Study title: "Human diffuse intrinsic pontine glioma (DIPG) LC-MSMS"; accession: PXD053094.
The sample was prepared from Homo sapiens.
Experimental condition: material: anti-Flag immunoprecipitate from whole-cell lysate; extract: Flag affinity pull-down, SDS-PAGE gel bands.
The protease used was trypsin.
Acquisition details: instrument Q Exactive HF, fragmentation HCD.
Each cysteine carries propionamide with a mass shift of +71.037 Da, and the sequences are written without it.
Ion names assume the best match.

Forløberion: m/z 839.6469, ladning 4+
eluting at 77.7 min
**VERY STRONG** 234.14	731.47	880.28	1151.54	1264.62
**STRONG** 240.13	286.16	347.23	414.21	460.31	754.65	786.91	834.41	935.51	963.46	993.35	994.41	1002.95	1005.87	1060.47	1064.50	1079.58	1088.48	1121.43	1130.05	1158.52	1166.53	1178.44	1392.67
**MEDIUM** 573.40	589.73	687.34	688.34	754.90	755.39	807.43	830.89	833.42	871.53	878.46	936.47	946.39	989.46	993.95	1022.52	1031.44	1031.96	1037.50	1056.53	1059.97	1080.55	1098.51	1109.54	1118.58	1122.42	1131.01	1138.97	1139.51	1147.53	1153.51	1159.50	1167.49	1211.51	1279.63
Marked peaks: 234.14 y2; 731.47 y7; 880.28 b7; 935.51 y9; 993.35 b8; 1178.44 b10; 347.23 y3; 1088.48 b20++; 1158.52 b22-H2O++; 460.31 y4; 1121.43 b9; 1079.58 y11; 1060.47 b19++ isotope; 1002.95 b17++; 1080.55 y22-H2O++; 946.39 b16++; 573.40 y5; 1031.44 b18++; 993.95 b17-H2O++; 1059.97 b19++; 1167.49 b22++
Match: EAESCDCLQGFQLTHSLGGGTGSGM(ox)GTLLISK [0.75]; else EAESCDCLQGFQLTHSLGGGTGSGM(ox)GTLLLSK [0.25]
The sequence fits with Ile and with Leu.